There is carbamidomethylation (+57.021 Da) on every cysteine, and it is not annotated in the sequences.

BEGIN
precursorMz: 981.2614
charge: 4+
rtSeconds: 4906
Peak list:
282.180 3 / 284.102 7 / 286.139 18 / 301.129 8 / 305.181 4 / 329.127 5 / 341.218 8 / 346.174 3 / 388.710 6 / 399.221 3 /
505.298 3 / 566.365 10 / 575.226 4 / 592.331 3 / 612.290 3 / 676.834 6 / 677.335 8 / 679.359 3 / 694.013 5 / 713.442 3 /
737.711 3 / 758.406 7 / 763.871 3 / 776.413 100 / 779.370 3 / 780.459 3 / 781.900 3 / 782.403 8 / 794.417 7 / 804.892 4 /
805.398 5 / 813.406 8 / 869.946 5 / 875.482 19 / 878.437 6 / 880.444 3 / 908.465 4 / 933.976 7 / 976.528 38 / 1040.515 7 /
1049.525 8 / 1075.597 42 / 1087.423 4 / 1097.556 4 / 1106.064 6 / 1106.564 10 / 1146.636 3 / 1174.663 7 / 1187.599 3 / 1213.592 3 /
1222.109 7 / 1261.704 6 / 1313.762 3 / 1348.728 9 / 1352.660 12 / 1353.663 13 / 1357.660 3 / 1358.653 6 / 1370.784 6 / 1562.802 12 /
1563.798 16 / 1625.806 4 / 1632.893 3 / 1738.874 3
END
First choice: WNSGALTSGVHTFPAVLQSSGLYSLSSVVTVPSSSLGTK
How sure: high
Mods: none
Elemental formula: C175H277N45O57
Calculated monoisotopic mass: 3921.0160 Da
Error: +0.1 ppm
Backbone bonds with an ion: 20 of 38
From protein: Immunoglobulin heavy constant gamma 4 (IGHG4, P01861)
Protein positions: 41-79
Taxon: Homo sapiens
Observed mass: 3921.016 Da
Order not fixed by the main ion series: W1-N2, S3-F13, P14-A15, S19-G21, S24-L25, S35-L36, G37-K39
What each peak is: 284.10 (b2-NH3) | 301.13 (b2) | 305.18 (y3) | 341.22 (internal VLQ) | 346.17 (internal TFP) | 388.71 (y8^2) | 505.30 (y5) | 592.33 (y6) | 679.36 (y7) | 758.41 (y8-H2O) | 763.87 (b15^2) | 776.41 (y8) | 804.89 (b16-NH3^2) | 805.40 (b16-NH3^2 iso1) | 813.41 (b16^2) | 869.95 (b17^2) | 875.48 (y9) | 933.98 (b18^2) | 976.53 (y10) | 1040.52 (b21-H2O^2) | 1049.53 (b21^2) | 1075.60 (y11) | 1097.56 (b22-NH3^2) | 1106.06 (b22^2) | 1106.56 (b22^2 iso1) | 1174.66 (y12) | 1187.60 (b23^2) | 1222.11 (b24-H2O^2) | 1261.70 (y13) | 1348.73 (y14) | 1358.65 (b13) | 1625.81 (b16) | 1738.87 (b17)

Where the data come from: Source organism: Homo sapiens. The technique used to fragment the peptides was HCD.